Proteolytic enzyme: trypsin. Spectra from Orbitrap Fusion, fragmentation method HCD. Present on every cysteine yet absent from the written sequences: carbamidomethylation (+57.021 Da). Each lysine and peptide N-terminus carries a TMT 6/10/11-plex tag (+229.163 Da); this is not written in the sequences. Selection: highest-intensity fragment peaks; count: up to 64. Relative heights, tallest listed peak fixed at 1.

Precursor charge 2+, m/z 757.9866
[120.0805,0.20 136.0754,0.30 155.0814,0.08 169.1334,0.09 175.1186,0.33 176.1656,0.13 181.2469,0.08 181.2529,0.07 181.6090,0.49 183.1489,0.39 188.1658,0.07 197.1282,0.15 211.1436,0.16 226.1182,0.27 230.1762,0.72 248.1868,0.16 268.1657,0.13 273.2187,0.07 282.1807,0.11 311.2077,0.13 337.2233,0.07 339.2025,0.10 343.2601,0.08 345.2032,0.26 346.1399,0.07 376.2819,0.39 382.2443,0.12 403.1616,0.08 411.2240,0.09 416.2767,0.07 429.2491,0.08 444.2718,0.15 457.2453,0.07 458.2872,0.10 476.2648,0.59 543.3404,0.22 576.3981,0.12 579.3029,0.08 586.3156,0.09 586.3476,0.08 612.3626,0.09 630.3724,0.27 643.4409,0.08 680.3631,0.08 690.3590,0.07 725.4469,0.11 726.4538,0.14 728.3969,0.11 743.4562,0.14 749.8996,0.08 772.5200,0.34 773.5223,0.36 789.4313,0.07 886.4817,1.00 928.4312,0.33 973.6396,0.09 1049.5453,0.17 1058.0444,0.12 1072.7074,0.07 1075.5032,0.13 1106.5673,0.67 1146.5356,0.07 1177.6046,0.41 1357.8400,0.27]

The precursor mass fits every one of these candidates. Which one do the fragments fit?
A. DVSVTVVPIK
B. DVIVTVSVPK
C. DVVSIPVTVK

C, sequence DVVSIPVTVK. b and y ions matched to peaks: 4 for A, 3 for B and 8 for C.

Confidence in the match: 99%
Peaks accounted for: 376.2819 is y1 +K | 576.3981 is y3 +TV | 772.5200 is y5 +PV | 345.2032 is b1 +D | 444.2718 is b2 +V | 543.3404 is b3 +V | 630.3724 is b4 +S | 743.4562 is b5 +I | 612.3626 is b4-H2O | 725.4469 is b5-H2O | 416.2767 is a2